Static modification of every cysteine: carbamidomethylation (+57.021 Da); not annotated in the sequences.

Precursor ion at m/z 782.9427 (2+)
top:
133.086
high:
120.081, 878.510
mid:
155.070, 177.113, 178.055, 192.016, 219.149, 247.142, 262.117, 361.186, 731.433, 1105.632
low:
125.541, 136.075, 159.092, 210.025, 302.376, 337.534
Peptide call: VFNVNLFSTALLAR - 90%
Theoretical neutral mass: 1563.8773 Da
Explained intensity: 47%
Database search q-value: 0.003
Neutral mass: 1563.871 Da
Stretches of unproven order: V1-F2, N5-L6, S8-R14
Peak identities:
y(7)	731.433
y(8)	878.510
y(10)	1105.632
b(2)	247.142
b(3)	361.186
a(2)	219.149
FN internal	262.117
imm. F	120.081

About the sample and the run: Proteins were cut into peptides with trypsin. Analysis was carried out on Orbitrap Fusion. Fragments with a clear isotope pattern were recalculated as singly charged ions.